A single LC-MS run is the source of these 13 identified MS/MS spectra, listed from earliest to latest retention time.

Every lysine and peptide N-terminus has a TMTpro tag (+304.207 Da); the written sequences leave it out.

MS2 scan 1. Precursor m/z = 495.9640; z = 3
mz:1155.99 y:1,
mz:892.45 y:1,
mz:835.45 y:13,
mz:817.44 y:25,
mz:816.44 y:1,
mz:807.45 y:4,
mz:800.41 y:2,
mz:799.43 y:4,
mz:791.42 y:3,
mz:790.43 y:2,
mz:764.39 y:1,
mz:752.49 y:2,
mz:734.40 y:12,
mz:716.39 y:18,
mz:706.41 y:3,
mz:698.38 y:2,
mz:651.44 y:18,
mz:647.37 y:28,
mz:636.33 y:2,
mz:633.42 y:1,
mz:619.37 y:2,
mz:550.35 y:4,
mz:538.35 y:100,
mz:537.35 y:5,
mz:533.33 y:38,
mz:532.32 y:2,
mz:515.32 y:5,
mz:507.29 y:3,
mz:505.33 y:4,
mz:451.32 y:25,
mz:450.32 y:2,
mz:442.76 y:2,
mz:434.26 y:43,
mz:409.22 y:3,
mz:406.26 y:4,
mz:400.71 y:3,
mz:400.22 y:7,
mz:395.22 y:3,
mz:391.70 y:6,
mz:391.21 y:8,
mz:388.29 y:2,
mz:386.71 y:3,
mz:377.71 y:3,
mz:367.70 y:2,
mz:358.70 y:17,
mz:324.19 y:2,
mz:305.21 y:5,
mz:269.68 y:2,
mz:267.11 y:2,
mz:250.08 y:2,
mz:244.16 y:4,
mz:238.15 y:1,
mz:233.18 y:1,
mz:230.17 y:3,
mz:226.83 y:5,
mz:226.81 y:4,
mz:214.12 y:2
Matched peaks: y1 +K 451.32; y2 +S 538.35; y2^2 269.68; y3 +I 651.44; y4 +T 752.49; b1 +E 434.26; b2 +V 533.33; b3 +N 647.37; b4 +S 734.40; b5 +T 835.45; y3-H2O 633.42; b2-H2O 515.32; b4-H2O 716.39; b5-H2O 817.44; a1 406.26; a2 505.33; a3 619.37; a4 706.41; a5 807.45; int(VN) 214.12; intact tag 305.21
Best candidate: EVNSTISK
Reliability: very strong
Mods: only the fixed ones; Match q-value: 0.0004; Order not shown by the fragments: none

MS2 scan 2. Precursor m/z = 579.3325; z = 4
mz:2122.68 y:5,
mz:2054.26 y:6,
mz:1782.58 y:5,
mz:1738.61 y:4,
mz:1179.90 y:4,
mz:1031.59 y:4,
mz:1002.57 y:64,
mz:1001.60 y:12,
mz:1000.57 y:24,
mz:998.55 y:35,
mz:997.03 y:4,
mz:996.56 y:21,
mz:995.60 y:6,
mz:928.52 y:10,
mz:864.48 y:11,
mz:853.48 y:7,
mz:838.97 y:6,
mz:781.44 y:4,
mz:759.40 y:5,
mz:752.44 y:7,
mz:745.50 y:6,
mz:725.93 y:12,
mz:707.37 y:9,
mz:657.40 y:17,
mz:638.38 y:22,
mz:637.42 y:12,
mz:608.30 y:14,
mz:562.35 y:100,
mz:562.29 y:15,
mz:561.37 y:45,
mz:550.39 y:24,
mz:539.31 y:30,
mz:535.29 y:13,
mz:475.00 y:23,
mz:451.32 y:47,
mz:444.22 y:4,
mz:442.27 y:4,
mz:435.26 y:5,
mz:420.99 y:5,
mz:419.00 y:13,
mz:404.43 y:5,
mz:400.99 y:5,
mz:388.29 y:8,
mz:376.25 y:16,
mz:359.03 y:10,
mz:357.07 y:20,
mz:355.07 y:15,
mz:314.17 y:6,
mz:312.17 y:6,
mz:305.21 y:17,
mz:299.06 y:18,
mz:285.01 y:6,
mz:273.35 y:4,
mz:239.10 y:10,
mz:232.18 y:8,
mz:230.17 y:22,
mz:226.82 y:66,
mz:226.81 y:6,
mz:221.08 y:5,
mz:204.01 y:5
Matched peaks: y1 +K 451.32; y2 +V 550.39; y3 +S 637.42; y4 +D 752.44; y6^2 +EK 657.40; y7^2 +H 725.93; y9^2 +PE 838.97; b1 +A 376.25; b2 +Y 539.31; b3 +V 638.38; b5 +PE 864.48; y8-H2O^2 781.44; intact tag 305.21
Best candidate: AYVPEHEKDSVK
Reliability: strong
Mods: only the fixed ones; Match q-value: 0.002; Order not shown by the fragments: P4-E5, E7-K8

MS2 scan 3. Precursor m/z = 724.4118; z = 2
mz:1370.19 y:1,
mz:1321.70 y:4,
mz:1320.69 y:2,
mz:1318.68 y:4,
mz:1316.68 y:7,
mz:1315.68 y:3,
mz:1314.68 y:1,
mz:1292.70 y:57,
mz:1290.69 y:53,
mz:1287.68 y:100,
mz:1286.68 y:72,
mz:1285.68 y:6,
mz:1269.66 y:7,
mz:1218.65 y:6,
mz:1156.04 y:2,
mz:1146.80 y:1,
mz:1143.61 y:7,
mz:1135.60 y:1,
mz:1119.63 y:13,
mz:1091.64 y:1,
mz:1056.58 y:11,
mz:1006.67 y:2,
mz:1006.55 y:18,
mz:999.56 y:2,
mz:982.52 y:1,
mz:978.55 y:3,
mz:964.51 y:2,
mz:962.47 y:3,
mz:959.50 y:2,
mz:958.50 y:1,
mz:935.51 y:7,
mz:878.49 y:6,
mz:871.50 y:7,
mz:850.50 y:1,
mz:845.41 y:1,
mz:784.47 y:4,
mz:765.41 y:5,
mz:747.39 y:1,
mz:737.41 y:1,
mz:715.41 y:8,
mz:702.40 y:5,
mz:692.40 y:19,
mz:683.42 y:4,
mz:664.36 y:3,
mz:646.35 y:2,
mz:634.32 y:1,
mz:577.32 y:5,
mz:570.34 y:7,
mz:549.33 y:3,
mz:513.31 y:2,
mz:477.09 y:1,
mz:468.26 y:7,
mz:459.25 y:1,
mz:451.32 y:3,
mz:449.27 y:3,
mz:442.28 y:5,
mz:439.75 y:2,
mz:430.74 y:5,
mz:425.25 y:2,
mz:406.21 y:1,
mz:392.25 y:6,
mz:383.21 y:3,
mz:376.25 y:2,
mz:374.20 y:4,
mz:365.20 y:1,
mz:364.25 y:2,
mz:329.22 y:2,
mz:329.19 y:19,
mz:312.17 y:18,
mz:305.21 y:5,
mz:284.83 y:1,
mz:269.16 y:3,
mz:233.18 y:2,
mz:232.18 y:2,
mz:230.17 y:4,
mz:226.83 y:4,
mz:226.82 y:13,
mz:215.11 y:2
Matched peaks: y3 +PGR 329.19; y4 +L 442.28; y5 +A 513.31; y6 +G 570.34; y7 +L 683.42; y8 +T 784.47; y9 +S 871.50; y10 +Q 999.56; y11 +G 1056.58; b1 +S 392.25; b2 +G 449.27; b3 +Q 577.32; b4 +S 664.36; b5 +T 765.41; b6 +L 878.49; b7 +G 935.51; b8 +A 1006.55; b9 +L 1119.63; y2-NH3 215.11; y3-NH3 312.17; y4-NH3 425.25; b4-H2O 646.35; b5-H2O 747.39; a1 364.25; a3 549.33; a5 737.41; a6 850.50; a8 978.55; a9 1091.64; prec-H2O^2 715.41; intact tag 305.21
Best candidate: SGQSTLGALPGR
Reliability: very strong
Mods: only the fixed ones; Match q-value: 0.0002; Order not shown by the fragments: P10-R12

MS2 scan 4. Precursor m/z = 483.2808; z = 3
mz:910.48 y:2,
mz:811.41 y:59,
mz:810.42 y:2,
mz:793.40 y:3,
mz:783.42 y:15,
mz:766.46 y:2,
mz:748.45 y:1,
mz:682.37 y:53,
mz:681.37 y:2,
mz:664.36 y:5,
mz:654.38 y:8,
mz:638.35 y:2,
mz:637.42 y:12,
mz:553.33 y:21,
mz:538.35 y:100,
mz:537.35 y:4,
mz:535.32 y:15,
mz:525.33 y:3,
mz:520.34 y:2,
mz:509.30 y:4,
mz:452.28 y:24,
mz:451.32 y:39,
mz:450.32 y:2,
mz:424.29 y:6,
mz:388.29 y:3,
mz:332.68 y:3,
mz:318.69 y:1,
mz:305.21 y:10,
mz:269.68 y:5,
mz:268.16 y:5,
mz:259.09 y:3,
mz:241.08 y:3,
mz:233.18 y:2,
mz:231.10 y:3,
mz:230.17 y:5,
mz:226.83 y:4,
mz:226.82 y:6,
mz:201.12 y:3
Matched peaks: y1 +K 451.32; y2 +S 538.35; y2^2 269.68; y3 +V 637.42; y4 +E 766.46; b1 +F 452.28; b2 +T 553.33; b3 +E 682.37; b4 +E 811.41; b5 +V 910.48; y2-H2O 520.34; y4-H2O 748.45; b2-H2O 535.32; b3-H2O 664.36; b4-H2O 793.40; a1 424.29; a2 525.33; a3 654.38; a4 783.42; int(TE) 231.10; int(EE-H2O) 241.08; int(EE) 259.09; intact tag 305.21
Best candidate: FTEEVSK
Reliability: very strong
Mods: only the fixed ones; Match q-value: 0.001; Order not shown by the fragments: none

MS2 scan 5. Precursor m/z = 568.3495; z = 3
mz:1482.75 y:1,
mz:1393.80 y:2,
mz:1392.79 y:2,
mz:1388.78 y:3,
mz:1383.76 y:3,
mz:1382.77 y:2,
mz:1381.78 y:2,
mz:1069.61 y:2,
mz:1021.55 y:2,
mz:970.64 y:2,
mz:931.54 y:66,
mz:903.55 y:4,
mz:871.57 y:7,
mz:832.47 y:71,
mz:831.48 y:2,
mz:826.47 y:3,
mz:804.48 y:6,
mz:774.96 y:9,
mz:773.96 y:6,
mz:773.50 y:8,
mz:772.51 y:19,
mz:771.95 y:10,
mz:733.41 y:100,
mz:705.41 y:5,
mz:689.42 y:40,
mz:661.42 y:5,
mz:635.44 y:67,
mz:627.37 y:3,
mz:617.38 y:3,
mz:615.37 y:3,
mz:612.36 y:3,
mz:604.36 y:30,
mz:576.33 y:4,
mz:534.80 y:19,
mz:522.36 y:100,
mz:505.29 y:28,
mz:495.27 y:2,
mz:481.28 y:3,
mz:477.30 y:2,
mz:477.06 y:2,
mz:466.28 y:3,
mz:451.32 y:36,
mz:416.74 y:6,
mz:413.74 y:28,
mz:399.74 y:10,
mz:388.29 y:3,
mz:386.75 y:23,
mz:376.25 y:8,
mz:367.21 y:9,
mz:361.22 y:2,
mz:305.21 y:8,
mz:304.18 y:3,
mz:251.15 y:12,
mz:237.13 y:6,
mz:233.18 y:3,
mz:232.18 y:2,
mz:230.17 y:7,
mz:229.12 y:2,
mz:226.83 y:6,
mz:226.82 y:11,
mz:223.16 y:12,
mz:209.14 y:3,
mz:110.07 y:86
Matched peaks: y1 +K 451.32; y2 +A 522.36; y3 +L 635.44; y4^2 +H 386.75; y5 +V 871.57; y6 +V 970.64; b1 +A 376.25; b2 +E 505.29; b3 +V 604.36; b4 +E 733.41; b5 +V 832.47; b6 +V 931.54; b7^2 +H 534.80; a2 477.30; a4 705.41; a5 804.48; a6 903.55; int(VH-CO) 209.14; int(HL-CO) 223.16; int(EV) 229.12; int(VH) 237.13; int(HL) 251.15; H immonium 110.07; intact tag 305.21
Best candidate: AEVEVVHLAK
Reliability: very strong
Mods: only the fixed ones; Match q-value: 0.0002; Order not shown by the fragments: none

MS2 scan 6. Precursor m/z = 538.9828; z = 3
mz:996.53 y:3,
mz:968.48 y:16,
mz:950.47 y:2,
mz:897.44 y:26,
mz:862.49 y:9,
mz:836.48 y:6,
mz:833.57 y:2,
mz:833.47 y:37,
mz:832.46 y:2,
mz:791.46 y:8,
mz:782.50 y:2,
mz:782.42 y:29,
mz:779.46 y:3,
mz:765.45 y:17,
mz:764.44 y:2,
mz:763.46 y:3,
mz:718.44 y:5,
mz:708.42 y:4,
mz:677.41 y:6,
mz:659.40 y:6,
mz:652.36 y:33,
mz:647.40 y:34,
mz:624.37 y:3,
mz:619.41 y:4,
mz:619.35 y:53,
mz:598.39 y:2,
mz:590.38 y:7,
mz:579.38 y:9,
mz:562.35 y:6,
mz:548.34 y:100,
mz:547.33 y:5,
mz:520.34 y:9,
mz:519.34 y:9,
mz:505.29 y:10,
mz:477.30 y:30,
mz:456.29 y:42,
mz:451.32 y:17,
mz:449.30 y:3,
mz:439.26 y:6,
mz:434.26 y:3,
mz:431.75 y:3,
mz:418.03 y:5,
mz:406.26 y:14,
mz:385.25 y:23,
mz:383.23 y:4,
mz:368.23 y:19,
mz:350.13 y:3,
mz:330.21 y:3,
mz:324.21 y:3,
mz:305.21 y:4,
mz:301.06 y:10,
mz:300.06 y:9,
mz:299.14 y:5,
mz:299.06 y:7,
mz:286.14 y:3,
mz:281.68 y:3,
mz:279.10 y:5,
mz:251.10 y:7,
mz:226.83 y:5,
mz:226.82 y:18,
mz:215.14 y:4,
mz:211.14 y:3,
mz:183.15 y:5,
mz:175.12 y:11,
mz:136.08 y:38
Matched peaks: y1 +K 451.32; y2 +Q 579.38; y3 +E 708.42; y4 +A 779.46; b1 +E 434.26; b2 +A 505.29; b3 +F 652.36; b4 +L 765.45; b5 +A 836.48; y2-NH3 562.35; y2-NH3^2 281.68; y5-NH3 833.47; a1 406.26; a2 477.30; a3 624.37; intact tag 305.21
Best candidate: EAFLAAEQK
Reliability: very strong
Mods: only the fixed ones; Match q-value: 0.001; Order not shown by the fragments: none

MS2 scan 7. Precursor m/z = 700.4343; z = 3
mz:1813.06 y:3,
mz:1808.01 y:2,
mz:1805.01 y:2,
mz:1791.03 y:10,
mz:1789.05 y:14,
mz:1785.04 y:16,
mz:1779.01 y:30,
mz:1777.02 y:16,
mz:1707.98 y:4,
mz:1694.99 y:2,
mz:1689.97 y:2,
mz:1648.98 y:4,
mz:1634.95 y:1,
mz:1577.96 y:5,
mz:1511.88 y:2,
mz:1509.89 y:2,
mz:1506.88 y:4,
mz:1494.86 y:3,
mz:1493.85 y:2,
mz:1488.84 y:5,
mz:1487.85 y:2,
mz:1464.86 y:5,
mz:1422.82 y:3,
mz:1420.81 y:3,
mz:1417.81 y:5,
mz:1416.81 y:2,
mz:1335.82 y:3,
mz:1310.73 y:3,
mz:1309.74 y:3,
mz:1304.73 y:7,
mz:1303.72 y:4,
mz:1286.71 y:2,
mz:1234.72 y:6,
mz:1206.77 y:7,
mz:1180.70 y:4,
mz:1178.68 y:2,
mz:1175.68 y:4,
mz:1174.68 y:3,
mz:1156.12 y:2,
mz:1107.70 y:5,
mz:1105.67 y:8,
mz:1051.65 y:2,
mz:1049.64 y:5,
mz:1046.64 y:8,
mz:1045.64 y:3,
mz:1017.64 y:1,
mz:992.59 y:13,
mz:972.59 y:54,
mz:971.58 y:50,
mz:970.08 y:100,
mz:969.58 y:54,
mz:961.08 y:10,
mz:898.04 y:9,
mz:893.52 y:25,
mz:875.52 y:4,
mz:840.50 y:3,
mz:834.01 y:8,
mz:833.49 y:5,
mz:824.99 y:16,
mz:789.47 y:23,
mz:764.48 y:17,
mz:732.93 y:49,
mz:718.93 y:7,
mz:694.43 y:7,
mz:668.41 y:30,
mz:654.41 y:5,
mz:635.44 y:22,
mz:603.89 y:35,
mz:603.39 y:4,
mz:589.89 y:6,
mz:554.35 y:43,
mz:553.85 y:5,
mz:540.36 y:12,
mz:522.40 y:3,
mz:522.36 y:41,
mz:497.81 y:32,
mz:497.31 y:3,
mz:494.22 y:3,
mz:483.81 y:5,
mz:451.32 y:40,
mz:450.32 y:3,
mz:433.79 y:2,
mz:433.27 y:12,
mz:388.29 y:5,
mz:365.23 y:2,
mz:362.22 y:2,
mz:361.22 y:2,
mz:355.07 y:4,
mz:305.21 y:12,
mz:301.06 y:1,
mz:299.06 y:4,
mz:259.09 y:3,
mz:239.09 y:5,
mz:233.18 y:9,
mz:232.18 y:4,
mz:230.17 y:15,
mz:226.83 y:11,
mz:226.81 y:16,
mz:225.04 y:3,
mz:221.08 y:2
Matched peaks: y1 +K 451.32; y2 +A 522.36; y3 +L 635.44; y4 +E 764.48; y5 +E 893.52; y6 +V 992.59; y7 +L 1105.67; y8 +E 1234.72; y9^2 +K 834.01; b1 +Q 433.27; b3^2 +KE 497.81; b4 +L 1107.70; b4^2 554.35; b5 +V 1206.77; b5^2 603.89; b6 +E 1335.82; b6^2 668.41; b7 +E 1464.86; b7^2 732.93; b8^2 +L 789.47; b9 +A 1648.98; b9^2 824.99; y5-H2O 875.52; prec-H2O^3 694.43; int(EE) 259.09; intact tag 305.21
Best candidate: QKELVEELAK
Reliability: very strong
Mods: only the fixed ones; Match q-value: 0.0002; Order not shown by the fragments: none

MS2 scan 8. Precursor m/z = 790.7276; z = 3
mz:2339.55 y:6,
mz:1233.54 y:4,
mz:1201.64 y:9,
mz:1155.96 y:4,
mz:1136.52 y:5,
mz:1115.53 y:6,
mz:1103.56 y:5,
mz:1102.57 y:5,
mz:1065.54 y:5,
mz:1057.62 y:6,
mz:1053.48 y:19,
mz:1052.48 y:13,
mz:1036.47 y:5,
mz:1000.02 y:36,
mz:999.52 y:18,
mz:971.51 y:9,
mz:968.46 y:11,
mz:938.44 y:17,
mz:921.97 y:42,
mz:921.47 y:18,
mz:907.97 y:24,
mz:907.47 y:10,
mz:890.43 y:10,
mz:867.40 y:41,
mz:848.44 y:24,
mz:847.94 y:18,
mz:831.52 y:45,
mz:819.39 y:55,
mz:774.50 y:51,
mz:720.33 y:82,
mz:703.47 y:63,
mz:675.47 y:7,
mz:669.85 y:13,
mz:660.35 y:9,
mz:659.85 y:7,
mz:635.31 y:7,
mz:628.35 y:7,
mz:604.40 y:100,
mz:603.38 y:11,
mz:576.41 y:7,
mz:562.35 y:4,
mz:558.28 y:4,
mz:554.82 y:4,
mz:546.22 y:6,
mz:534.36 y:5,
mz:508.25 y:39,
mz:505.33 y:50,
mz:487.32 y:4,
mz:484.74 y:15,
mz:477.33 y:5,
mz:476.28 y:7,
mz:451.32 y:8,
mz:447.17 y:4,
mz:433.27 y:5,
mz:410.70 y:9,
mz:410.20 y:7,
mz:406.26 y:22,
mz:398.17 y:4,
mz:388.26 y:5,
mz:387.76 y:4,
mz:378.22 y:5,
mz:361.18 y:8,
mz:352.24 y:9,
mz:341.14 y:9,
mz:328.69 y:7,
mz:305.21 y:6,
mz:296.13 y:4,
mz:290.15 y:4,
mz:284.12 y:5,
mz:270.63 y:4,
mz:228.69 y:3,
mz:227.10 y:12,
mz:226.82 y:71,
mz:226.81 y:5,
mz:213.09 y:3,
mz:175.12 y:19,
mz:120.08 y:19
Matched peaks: y1 +R 175.12; y2 +D 290.15; y3 +A 361.18; y4 +F 508.25; y6 +PD 720.33; y7 +F 867.40; y8 +A 938.44; y9 +N 1052.48; b1 +T 406.26; b2 +V 505.33; b3 +V 604.40; b4 +V 703.47; b5 +A 774.50; b6 +G 831.52; b8 +PE 1057.62; b2-H2O 487.32; a2 477.33; a3 576.41; a4 675.47; int(PD) 213.09; int(PE) 227.10; int(GPE) 284.12; int(PEN) 341.14; int(GPEN) 398.17; int(NM(+15.99)NA) 447.17; int(PDFAD) 546.22; F immonium 120.08; intact tag 305.21
Best candidate: TVVVAGPENM(+15.99)NAFPDFADR
Reliability: very strong
Mods: oxidation on M10; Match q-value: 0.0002; Order not shown by the fragments: P7-E8, N9-M10, P14-D15

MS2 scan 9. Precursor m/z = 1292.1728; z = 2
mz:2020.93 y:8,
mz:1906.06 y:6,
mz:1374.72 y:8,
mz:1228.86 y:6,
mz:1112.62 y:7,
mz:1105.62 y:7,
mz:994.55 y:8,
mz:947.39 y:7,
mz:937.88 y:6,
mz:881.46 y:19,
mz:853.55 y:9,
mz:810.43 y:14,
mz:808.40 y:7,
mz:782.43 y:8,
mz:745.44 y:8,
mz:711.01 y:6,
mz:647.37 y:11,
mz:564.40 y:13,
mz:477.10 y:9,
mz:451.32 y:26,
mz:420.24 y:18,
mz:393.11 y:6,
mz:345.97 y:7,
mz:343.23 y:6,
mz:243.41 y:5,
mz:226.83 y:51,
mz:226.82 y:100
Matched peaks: y1 +K 451.32; y2 +L 564.40; y5 +AFA 853.55; y8 +GSD 1112.62; b1 +D 420.24; b4 +VGA 647.37; b5 +Y 810.43; b6 +A 881.46; b7 +L 994.55
Best candidate: DVGAYALSESSSGSDAFALK
Reliability: strong
Mods: only the fixed ones; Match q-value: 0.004; Order not shown by the fragments: V2-A4, S8-S12, G13-D15, A16-A18

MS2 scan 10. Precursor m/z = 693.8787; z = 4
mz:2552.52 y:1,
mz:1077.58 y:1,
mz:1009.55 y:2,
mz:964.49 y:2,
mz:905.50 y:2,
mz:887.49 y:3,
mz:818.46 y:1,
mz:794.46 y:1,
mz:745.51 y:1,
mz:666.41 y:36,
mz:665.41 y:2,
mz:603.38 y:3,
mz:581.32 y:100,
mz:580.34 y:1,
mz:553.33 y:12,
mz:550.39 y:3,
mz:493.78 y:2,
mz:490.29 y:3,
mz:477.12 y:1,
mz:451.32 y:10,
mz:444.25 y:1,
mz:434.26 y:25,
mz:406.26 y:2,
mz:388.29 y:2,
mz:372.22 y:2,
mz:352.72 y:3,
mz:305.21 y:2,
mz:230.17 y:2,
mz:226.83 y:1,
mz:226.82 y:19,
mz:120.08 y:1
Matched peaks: y1 +K 451.32; y2 +V 550.39; y3 +D 665.41; y4 +E 794.46; y6 +TN 1009.55; b2 +GQ 490.29; b3 +L 603.38; b6 +TGG 818.46; b7 +S 905.50; b7-H2O 887.49; intact tag 305.21
Best candidate: GQLTGGSVVVDMTTITNEDVK
Reliability: strong
Mods: only the fixed ones; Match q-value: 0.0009; Order not shown by the fragments: G1-Q2, T4-G6, V8-I15, T16-N17

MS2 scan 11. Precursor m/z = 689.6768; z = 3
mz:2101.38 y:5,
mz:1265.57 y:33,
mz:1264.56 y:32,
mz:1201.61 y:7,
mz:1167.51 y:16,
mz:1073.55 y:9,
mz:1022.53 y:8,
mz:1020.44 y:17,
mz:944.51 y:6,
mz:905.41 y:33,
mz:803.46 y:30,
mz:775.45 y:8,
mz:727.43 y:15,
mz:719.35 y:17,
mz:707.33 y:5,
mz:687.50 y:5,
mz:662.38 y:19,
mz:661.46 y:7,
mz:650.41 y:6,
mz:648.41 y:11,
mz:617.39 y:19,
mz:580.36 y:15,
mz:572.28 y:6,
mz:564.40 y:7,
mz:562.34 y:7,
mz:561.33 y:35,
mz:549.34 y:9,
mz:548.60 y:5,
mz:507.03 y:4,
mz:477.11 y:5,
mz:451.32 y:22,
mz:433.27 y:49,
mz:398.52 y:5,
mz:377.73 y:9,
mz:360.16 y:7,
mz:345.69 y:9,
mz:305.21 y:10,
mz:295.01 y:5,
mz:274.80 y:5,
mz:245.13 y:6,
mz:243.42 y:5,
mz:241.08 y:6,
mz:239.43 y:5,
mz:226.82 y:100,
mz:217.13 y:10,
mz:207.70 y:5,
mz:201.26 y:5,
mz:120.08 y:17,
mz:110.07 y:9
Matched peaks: y4 572.28; y5 +F 719.35; y7 +GE 905.41; y8 +D 1020.44; y9 +F 1167.51; y10 +P 1264.56; b1 +Q 433.27; b2 +Q 561.33; b4 +EL 803.46; y2-NH3 245.13; b8-H2O 1201.61; a3 662.38; int(PFD) 360.16; F immonium 120.08; intact tag 305.21; y10 isotope 1265.57
Best candidate: QQELPFDGEFFYSR
Reliability: very strong
Mods: only the fixed ones; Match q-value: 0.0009; Order not shown by the fragments: E3-L4, G8-E9, F11-R14

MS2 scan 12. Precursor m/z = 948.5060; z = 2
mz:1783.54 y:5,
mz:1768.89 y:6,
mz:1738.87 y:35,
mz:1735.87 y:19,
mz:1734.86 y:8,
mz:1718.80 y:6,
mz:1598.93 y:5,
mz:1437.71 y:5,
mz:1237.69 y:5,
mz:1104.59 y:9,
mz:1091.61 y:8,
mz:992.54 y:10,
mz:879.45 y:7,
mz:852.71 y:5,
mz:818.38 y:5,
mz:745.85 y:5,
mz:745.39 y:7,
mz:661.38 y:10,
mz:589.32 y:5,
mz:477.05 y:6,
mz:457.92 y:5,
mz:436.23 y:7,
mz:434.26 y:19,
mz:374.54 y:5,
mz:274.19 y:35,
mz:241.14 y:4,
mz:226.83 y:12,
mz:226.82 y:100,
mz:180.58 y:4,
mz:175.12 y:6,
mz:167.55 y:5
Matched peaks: y1 +R 175.12; y2 +V 274.19; y5 +VTD 589.32; y10 1104.59; b1 +E 434.26; b3 +LN 661.38; b5 +MS 879.45; b6 +L 992.54; b7 +V 1091.61
Best candidate: ELNMSLVSEVTDVR
Reliability: very strong
Mods: only the fixed ones; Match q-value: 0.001; Order not shown by the fragments: L2-N3, S8-E9, V10-D12

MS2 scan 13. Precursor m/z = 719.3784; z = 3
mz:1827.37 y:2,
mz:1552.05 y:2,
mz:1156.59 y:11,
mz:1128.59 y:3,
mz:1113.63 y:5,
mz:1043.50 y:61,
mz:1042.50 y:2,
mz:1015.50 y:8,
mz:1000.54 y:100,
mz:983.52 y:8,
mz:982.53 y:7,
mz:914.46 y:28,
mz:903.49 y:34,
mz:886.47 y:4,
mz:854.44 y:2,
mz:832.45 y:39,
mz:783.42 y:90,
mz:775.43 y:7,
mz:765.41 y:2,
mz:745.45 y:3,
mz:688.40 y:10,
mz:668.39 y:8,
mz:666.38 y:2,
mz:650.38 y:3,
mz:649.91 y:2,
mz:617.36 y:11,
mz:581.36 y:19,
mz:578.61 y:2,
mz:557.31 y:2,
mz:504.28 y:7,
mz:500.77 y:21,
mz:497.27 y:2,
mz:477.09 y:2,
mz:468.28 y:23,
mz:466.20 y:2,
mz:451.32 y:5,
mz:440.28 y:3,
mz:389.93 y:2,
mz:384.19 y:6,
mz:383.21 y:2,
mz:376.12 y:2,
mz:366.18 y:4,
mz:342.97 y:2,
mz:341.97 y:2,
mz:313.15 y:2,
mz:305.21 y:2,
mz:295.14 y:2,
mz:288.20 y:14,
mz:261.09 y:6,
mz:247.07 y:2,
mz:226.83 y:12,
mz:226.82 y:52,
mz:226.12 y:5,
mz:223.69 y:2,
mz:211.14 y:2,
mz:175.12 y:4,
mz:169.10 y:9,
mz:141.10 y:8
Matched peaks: y1 +R 175.12; y2 +L 288.20; y4 +SE 504.28; y5 +I 617.36; y6 +A 688.40; y7 +S 775.43; y8 +G 832.45; y9 +A 903.49; y10 +P 1000.54; y10^2 500.77; y11 +L 1113.63; y11^2 557.31; b1 +Y 468.28; b2 +L 581.36; b3 +S 668.39; b4 +D 783.42; b5 +M 914.46; b6 +E 1043.50; b7 +L 1156.59; y9-NH3 886.47; y10-H2O 982.53; y10-NH3 983.52; b3-H2O 650.38; b4-H2O 765.41; a1 440.28; a6 1015.50; a7 1128.59; int(PA-CO) 141.10; int(PA) 169.10; int(LP) 211.14; int(PAG) 226.12; int(DM) 247.07; int(ME) 261.09; int(PAGS) 313.15; int(DME) 376.12; int(PAGSA) 384.19; int(PAGSAI) 497.27; intact tag 305.21
Best candidate: YLSDMELPAGSAISELR
Reliability: very strong
Mods: only the fixed ones; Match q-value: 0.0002; Order not shown by the fragments: S14-E15

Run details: The sample was prepared from Bdellovibrio bacteriovorus HD100. Sample details: strain: HD100 and K-12 MG1655; material: cell pellet; genotype: wild type; medium: Ca/HEPES buffer. Digestion enzyme: trypsin. Instrument = Orbitrap Fusion Lumos.